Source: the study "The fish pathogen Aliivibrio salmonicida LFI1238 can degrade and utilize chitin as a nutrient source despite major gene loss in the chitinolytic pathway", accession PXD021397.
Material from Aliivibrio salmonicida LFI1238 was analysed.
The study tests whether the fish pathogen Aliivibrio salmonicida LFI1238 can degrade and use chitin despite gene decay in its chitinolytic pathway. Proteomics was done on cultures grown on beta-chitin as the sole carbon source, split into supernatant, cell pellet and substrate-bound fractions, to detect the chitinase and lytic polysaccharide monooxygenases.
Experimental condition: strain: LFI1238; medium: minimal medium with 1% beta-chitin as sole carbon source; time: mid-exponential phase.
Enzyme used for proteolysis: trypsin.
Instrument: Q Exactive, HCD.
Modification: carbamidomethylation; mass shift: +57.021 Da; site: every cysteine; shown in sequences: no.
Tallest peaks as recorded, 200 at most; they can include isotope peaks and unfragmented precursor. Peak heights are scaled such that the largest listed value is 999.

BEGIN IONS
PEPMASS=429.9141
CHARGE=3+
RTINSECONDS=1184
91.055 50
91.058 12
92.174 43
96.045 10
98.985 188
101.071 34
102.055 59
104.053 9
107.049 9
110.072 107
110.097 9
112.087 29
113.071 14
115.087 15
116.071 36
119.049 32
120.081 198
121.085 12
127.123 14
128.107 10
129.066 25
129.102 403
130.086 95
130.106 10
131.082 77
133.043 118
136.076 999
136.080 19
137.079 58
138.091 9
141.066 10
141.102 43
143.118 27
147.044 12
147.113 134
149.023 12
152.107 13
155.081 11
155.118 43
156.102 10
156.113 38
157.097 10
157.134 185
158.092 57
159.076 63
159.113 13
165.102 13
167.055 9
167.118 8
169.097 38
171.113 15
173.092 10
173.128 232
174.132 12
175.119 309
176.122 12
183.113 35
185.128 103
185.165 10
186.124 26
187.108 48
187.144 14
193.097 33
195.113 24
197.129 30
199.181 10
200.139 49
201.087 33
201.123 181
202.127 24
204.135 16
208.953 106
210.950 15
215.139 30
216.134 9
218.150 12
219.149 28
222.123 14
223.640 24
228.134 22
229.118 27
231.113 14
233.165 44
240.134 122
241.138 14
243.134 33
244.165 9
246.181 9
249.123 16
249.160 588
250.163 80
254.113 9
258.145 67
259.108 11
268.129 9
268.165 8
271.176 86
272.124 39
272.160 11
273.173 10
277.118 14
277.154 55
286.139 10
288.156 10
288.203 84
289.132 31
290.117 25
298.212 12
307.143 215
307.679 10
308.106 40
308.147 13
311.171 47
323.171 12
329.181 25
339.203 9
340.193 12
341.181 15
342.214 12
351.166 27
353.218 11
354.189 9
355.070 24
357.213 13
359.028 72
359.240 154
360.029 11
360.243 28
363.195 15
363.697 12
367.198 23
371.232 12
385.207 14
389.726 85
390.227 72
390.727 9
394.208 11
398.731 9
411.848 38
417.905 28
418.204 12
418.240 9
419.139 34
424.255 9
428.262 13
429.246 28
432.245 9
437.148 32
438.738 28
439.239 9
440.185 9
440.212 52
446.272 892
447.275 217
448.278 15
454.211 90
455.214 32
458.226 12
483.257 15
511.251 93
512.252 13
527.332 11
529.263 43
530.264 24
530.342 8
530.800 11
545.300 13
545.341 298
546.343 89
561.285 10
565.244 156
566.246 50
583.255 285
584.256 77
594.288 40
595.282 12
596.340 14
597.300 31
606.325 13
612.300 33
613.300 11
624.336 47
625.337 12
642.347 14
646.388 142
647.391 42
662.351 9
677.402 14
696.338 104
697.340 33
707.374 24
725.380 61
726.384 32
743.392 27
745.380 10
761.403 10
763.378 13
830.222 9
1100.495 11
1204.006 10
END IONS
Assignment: EKEAALTVSALR
Chance of being right: 95%
Molecular formula: C55H98N16O19 | Calculated mass: 1286.7194 Da | Matched intensity: 31% | Cleavages seen: 9 of 11 | Species: Aliivibrio salmonicida | Neutral mass: 1286.720 Da | Residues whose order the peaks leave open: E1-K2, E3-A4
Ions assigned:
m/z 102.055: a_1+
m/z 112.087: imm R-NH3
m/z 158.092: y_1-NH3+
m/z 175.119: y_1+
m/z 176.122: y_1+ iso1
m/z 223.640: y_4++
m/z 240.134: b_2-H2O+
m/z 241.138: b_2-H2O+ iso1
m/z 254.113: int. EAA-H2O
m/z 258.145: b_2+
m/z 271.176: y_2-NH3+
m/z 272.124: int. EAA
m/z 272.160: int. SAL
m/z 273.173: y_5++
m/z 288.156: int. TVS
m/z 288.203: y_2+
m/z 311.171: int. KEA-H2O
m/z 329.181: int. KEA
m/z 342.214: y_3-NH3+
m/z 357.213: int. AALT
m/z 359.240: y_3+
m/z 360.243: y_3+ iso1
m/z 363.195: b_7-H2O++
m/z 363.697: b_7-H2O++ iso1
m/z 371.232: y_7-H2O++
m/z 385.207: int. EAAL
m/z 428.262: y_4-H2O+
m/z 440.212: b_4-H2O+
m/z 446.272: y_4+
m/z 447.275: y_4+ iso1
m/z 448.278: y_4+ iso2
m/z 458.226: b_4+
m/z 511.251: b_5-H2O+
m/z 512.252: b_5-H2O+ iso1
m/z 527.332: y_5-H2O+
m/z 529.263: b_5+
m/z 530.264: b_5+ iso1
m/z 545.341: y_5+
m/z 546.343: y_5+ iso1
m/z 624.336: b_6-H2O+
m/z 625.337: b_6-H2O+ iso1
m/z 642.347: b_6+
m/z 646.388: y_6+
m/z 647.391: y_6+ iso1
m/z 725.380: b_7-H2O+
m/z 726.384: b_7-H2O+ iso1
m/z 743.392: b_7+